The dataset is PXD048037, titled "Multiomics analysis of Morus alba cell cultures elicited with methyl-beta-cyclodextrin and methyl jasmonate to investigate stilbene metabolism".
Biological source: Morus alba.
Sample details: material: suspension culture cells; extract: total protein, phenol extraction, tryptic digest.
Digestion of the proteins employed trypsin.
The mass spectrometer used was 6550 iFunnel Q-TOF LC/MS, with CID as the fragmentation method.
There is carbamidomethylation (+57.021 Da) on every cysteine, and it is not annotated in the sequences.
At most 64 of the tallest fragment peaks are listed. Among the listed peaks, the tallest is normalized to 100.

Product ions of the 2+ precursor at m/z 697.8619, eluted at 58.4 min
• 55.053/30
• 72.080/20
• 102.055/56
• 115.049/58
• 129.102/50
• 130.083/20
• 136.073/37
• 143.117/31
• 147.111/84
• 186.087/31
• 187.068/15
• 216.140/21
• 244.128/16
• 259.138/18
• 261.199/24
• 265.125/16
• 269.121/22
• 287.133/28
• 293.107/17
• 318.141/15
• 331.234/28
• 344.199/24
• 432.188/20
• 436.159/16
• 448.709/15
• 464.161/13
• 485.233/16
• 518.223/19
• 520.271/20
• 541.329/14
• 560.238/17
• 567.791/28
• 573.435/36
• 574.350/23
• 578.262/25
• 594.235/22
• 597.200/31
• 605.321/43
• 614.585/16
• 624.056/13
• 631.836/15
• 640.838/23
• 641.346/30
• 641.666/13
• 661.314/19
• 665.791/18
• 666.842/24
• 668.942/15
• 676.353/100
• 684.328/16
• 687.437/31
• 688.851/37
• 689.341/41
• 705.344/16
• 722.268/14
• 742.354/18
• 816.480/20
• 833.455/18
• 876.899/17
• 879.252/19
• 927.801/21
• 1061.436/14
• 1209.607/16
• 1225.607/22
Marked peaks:
147.111	y1
331.234	y3
574.350	y5
687.437	y6
816.480	y7
605.321	y10 2+
640.838	y11 2+
115.049	b1
186.087	b2
287.133	b3
129.102	y1-H2O
631.836	y11-H2O 2+
269.121	b3-H2O
432.188	b4-H2O
259.138	a3
688.851	precursor-H2O 2+
689.341	precursor-NH3 2+
102.055	imm E
Peptide call: [Carbamyl]-AATYEEIKDAIK
Estimated confidence: 80%
Runners-up: something unlisted (prob. 20%)